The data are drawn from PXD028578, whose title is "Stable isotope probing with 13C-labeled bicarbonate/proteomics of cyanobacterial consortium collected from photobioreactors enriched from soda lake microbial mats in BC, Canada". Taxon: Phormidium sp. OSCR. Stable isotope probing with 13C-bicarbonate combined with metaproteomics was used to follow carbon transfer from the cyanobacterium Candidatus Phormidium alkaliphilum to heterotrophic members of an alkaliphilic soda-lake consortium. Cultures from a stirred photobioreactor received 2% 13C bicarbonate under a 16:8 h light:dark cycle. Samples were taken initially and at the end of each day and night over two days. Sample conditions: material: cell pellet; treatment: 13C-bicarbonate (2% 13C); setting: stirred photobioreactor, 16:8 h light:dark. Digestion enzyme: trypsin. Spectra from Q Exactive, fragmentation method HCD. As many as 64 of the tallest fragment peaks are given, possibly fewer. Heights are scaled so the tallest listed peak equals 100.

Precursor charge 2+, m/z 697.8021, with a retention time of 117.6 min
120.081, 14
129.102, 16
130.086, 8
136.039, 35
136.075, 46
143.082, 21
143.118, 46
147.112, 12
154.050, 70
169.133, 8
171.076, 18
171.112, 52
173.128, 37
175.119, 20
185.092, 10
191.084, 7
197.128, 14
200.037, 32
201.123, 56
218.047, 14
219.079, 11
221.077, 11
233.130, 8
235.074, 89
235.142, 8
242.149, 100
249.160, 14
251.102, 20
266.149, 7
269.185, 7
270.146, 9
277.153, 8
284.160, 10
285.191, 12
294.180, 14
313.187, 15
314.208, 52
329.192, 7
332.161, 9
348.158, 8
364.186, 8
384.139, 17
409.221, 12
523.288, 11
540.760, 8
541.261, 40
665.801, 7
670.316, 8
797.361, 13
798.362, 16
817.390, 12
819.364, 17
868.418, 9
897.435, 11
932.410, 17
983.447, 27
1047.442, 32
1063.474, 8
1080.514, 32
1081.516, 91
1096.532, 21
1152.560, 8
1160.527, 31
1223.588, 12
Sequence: SM[Oxidation]IDDFM[Oxidation]TQFK
Probability: 99%
Modifications: oxidation on M2 and oxidation on M7 | Molecular formula: C60H91N13O21S2 | Measured neutral mass: 1393.590 Da
Identified fragments: imm. F (120.081), y1-18 (129.102), y1-17 (130.086), y1 (147.112), b2-64 (171.076), b2 (235.074), y2-17 (277.153), b3-64 (284.160), y2 (294.180), b3 (348.158), y4 (523.288), prec-64(2+) (665.801), y5 (670.316), y6 (817.390), y7-64 (868.418), y7 (932.410), y8-64 (983.447), y8 (1047.442), y9-64 (1096.532), y9 (1160.527)